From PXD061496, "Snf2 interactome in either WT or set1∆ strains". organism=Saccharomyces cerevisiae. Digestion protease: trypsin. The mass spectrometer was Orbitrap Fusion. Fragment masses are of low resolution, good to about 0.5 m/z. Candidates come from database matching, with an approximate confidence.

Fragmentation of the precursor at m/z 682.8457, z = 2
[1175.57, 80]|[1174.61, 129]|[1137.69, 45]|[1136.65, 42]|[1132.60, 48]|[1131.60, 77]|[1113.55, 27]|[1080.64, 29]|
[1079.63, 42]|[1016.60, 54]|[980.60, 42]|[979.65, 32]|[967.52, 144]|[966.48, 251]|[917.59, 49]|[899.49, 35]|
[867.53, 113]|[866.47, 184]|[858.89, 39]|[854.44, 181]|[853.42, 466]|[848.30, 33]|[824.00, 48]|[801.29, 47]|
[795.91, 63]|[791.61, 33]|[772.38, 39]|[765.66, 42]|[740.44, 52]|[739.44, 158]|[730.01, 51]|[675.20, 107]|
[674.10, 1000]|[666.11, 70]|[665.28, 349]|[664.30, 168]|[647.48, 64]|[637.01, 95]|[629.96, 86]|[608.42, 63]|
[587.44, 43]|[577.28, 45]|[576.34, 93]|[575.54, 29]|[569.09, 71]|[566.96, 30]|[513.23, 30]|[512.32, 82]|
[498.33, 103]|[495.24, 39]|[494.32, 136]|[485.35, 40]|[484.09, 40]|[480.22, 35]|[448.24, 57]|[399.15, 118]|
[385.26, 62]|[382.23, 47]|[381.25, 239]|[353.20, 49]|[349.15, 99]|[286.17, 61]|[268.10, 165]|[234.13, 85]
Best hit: LLDGVADGSM[Oxidation]RSK [highly likely, 90%]
Precursor error: +0.2 ppm; Protein match: Nucleolar GTP-binding protein 1 (NOG1, Q02892); Location: 589-601; Protein's organism: Saccharomyces cerevisiae; Observed mass: 1363.677 Da; Residues whose order the peaks leave open: L1-D3, A6-R11, S12-K13
Marked peaks:
y2 +SK 234.13
y9 966.48
y10++ +G 512.32
b4 399.15
b5 +V 498.33
b11 1131.60
y6-NH3 664.30
b4-H2O 381.25
b5-H2O 480.22
b11-H2O 1113.55
p-H2O++ 674.10
y9 isotope 967.52
b11 isotope 1132.60